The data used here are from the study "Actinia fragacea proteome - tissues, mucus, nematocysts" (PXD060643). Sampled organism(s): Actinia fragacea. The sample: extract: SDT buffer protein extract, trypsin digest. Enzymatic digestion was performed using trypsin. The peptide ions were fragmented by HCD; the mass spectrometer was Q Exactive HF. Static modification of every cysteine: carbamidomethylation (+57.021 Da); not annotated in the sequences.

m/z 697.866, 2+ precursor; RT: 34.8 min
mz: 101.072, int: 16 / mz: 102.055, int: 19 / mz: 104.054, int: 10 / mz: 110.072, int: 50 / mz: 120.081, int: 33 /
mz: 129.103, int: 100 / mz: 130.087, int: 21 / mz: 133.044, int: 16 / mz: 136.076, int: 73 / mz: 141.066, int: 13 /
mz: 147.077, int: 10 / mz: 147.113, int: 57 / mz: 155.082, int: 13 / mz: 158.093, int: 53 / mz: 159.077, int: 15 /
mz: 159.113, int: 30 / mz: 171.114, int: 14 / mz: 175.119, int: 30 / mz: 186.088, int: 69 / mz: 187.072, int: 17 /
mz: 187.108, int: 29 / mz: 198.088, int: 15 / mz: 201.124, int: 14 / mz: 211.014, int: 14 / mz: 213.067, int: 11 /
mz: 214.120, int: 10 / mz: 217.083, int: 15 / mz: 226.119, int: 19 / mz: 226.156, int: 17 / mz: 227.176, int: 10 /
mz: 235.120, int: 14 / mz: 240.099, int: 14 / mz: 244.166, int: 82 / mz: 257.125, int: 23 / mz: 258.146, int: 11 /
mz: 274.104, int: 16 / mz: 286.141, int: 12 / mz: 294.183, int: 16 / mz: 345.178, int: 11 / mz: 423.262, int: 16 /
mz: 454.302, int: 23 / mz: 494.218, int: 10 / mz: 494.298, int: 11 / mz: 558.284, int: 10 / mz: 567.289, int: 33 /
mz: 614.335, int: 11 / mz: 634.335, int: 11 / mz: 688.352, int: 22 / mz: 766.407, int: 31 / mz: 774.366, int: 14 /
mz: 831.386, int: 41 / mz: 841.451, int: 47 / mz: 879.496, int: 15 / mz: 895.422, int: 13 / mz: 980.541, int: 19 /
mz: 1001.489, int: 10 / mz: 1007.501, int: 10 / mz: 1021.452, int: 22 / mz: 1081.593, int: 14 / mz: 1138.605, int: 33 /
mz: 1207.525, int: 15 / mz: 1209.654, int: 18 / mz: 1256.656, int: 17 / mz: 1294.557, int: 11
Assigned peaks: y1 (147.113), y3 (423.262), y4 (494.298), y7 (766.407), y8 (879.496), y9 (980.541), y10 (1081.593), y11 (1138.605), y12 (1209.654), b2 (186.088), b3 (257.125), y1-H2O (129.103), y1-NH3 (130.087), b3-NH3 (240.099), a2 (158.093), immonium Y (136.076)
Proposed peptide: NAAGTTLSNAAYLK (confidence 0.90)
Modified residues: none | Calculated mass: 1393.7201 Da | Protein match: Hedgehog protein (LOC116297198, A0A6P8I9B2) | Stretches of unproven order: N1-A2, S8-A10, Y12-L13